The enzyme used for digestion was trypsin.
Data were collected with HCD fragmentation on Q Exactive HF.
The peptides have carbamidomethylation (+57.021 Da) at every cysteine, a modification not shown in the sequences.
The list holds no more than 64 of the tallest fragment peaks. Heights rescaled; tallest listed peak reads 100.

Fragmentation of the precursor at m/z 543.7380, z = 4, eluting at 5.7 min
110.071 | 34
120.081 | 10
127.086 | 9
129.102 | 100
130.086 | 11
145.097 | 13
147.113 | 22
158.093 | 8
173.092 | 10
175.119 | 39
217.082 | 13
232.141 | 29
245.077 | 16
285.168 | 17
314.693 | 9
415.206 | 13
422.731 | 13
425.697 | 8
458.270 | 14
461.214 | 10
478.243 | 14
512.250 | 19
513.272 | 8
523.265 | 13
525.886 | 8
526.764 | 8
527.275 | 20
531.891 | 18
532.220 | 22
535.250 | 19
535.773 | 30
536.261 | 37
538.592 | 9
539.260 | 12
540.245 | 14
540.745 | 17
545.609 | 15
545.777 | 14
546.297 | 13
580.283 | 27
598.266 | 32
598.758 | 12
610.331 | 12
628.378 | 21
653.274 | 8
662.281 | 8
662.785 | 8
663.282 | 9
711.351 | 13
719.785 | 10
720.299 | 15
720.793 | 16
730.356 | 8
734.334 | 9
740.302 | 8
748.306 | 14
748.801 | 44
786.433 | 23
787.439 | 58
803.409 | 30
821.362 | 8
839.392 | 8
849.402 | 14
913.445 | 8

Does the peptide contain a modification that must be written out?
None.

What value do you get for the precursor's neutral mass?
From (m/z − 1.00728) × 4 we get 2170.923 Da.

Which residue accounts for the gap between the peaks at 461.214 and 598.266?
The residue matching the gap of 137.052 is histidine (H), residue mass 137.059.

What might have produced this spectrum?
TNHGLGPGDEDCAHLHNDGR (0.99)

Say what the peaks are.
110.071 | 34 immonium H
120.081 | 10 ?
127.086 | 9 ?
129.102 | 100 ?
130.086 | 11 ?
145.097 | 13 ?
147.113 | 22 ?
158.093 | 8 y1-NH3
173.092 | 10 ?
175.119 | 39 y1
217.082 | 13 ?
232.141 | 29 y2
245.077 | 16 ?
285.168 | 17 ?
314.693 | 9 ?
415.206 | 13 ?
422.731 | 13 ?
425.697 | 8 ?
458.270 | 14 ?
461.214 | 10 y4
478.243 | 14 ?
512.250 | 19 ?
513.272 | 8 ?
523.265 | 13 b5
525.886 | 8 ?
526.764 | 8 ?
527.275 | 20 ?
531.891 | 18 ?
532.220 | 22 ?
535.250 | 19 ?
535.773 | 30 ?
536.261 | 37 ?
538.592 | 9 ?
539.260 | 12 ?
540.245 | 14 y9++
540.745 | 17 y9++ isotope
545.609 | 15 ?
545.777 | 14 ?
546.297 | 13 ?
580.283 | 27 b6
598.266 | 32 y5
598.758 | 12 ?
610.331 | 12 ?
628.378 | 21 ?
653.274 | 8 y11-H2O++
662.281 | 8 y11++
662.785 | 8 y11++ isotope
663.282 | 9 y11++ 2nd isotope
711.351 | 13 y6
719.785 | 10 y12++
720.299 | 15 ?
720.793 | 16 ?
730.356 | 8 ?
734.334 | 9 ?
740.302 | 8 ?
748.306 | 14 y13++
748.801 | 44 ?
786.433 | 23 ?
787.439 | 58 ?
803.409 | 30 ?
821.362 | 8 ?
839.392 | 8 ?
849.402 | 14 b9
913.445 | 8 ?

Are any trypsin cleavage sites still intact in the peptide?
Zero.

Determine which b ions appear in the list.
b5, b6 and b9.

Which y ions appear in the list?
y1, y2, y4, y5, y6, y9, y11, y12 and y13.

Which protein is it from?
C-type lectin domain-containing protein (F2P81_017992, A0A6A4S713), residues 490 to 509 (shared; other genes: 2).